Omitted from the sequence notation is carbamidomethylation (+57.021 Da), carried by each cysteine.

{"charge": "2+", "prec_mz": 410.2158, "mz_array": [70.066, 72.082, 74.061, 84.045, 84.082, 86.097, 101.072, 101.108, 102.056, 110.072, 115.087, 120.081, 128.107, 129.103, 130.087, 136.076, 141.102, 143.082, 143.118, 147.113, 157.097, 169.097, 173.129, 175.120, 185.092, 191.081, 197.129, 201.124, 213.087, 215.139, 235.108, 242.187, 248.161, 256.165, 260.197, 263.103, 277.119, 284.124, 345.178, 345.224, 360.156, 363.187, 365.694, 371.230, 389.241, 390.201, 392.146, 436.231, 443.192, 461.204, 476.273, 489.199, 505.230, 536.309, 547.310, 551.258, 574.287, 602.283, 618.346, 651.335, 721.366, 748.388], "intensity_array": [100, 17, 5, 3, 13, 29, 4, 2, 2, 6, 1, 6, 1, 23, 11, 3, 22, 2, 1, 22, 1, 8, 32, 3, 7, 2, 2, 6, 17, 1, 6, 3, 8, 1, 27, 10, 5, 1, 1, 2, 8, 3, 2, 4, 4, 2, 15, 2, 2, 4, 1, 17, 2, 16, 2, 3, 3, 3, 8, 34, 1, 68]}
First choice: APDFELK
Assignment confidence: 99%
Close rivals: none close
PTMs: none
Monoisotopic mass: 818.4174 Da
Explained intensity: 79%
Bond coverage: 6 of 6
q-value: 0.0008
From protein: Peroxiredoxin (SRIMR7_28275, A0ABY3Z6V8)
Protein positions: 9-15
Stretches of unproven order: none
Peak identities: imm(P) at 70.07, imm(E-H2O) at 84.05, imm(K-NH3) at 84.08, imm(L/I) at 86.10, imm(K) at 101.11, imm(E) at 102.06, imm(F) at 120.08, y1-H2O at 129.10, y1-NH3 at 130.09, a2 at 141.10, y1 at 147.11, b2 at 169.10, PD-CO internal at 185.09, PD internal at 213.09, DF-CO internal at 235.11, y2-H2O at 242.19, y2 at 260.20, DF internal at 263.10, FE internal at 277.12, b3 at 284.12, PDF internal at 360.16, y6-H2O++ at 365.69, y3-H2O at 371.23, y3 at 389.24, FEL internal at 390.20, DFE internal at 392.15, PDFE internal at 489.20, DFEL internal at 505.23, y4 at 536.31, PDFEL internal at 602.28, y5 at 651.34, y6 at 748.39

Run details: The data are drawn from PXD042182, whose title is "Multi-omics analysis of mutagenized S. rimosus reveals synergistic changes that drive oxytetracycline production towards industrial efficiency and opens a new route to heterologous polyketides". Sample organism: Streptomyces rimosus subsp. rimosus. Conditions of this sample: material: cells. For digestion, trypsin was used. Instrument used: Q Exactive HF. Fragment peaks have been charge-reduced to 1+ wherever their charge could be determined.